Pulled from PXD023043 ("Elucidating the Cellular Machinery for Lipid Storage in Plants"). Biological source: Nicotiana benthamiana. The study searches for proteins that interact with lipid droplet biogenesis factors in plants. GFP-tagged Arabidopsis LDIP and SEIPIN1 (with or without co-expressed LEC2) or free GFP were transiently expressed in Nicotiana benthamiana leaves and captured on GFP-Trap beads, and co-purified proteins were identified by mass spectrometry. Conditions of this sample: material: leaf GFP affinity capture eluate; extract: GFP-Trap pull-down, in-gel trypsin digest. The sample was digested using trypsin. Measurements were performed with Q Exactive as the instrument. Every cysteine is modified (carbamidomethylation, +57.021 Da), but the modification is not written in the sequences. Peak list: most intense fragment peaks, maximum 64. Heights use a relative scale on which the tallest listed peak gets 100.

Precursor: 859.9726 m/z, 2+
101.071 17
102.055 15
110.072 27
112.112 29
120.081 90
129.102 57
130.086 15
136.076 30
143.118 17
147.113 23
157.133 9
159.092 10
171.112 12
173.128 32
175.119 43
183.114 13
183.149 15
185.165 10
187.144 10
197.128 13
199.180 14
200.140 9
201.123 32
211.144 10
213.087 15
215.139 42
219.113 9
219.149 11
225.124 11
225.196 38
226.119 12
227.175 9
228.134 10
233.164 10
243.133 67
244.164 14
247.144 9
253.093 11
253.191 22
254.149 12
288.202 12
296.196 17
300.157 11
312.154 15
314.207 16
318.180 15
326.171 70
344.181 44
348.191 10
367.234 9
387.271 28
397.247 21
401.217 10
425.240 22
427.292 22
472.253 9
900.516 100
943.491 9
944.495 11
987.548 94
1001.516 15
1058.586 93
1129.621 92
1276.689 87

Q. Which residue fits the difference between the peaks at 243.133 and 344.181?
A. The gap is 101.048, which matches threonine (T), residue mass 101.048.

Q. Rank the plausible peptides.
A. {"LETVFAASPTSLDVLR": "99%"}

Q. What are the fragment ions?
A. immonium E at 102.055; immonium F at 120.081; TV-CO internal at 173.128; y1 at 175.119; TV-H2O internal at 183.114; TV internal at 201.123; a2 at 215.139; FA internal at 219.113; VF-CO internal at 219.149; b2-H2O at 225.124; b2 at 243.133; VF internal at 247.144; y2 at 288.202; VFA internal at 318.180; b3-H2O at 326.171; b3 at 344.181; TVF internal at 348.191; y3 at 387.271; b4-H2O at 425.240; y8 at 900.516; y9 at 987.548; y10 at 1058.586; y11 at 1129.621; y12 at 1276.689

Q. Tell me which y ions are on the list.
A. y1, y2, y3, y8, y9, y10, y11 and y12.

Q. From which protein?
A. Galactokinase (LOC104236621, A0A1U7X9U8, Nicotiana sylvestris), residues 343 to 358 (shared; other genes: 1).